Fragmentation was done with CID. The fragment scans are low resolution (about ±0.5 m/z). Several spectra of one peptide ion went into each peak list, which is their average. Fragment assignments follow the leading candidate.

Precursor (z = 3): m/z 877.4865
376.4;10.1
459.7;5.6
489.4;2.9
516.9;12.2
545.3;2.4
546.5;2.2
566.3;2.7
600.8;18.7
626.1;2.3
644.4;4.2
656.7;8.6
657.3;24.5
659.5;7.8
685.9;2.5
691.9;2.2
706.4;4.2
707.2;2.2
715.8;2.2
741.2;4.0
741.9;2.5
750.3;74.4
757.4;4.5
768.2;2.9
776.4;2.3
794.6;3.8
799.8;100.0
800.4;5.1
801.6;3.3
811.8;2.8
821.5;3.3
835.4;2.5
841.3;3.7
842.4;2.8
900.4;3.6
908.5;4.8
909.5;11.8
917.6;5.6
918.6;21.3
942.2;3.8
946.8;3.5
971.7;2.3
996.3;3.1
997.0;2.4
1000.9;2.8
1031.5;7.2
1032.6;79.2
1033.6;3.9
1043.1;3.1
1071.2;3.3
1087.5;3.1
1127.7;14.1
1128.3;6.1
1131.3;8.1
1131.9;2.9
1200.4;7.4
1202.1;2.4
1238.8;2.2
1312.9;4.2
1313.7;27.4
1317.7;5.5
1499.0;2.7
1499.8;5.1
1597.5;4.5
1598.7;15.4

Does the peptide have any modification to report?
Yes, the peptide bears a TMT 6/10/11-plex tag on the N-terminus, carbamidomethylation on C16 and a TMT 6/10/11-plex tag on K19.

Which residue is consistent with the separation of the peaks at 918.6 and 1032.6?
The step is 114.0; asparagine (N) has residue mass 114.0 and matches it.

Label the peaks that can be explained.
b12++ 799.8; y7 1032.6; b11++ 750.3; b10 1313.7; b10++ 657.3; y6 918.6; b9++ 600.8; b12 1598.7; y7++ 516.9; y1 376.4; y8 1131.3; y9++ 659.5; y6++ 459.7; y9 1317.7; b11 1499.8; b5 757.4; b4 644.4; y4 706.4; y7 isotope 1033.6; y6-H2O 900.4; b8 1087.5; b16++ 1043.1; y2 489.4; y8++ 566.3; b3 545.3; y10++ 715.8; y4 isotope 707.2

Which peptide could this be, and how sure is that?
[+229.1629]-MLAVLDTNILWVNPDC[+57.0215]GLK[+229.1629] 99%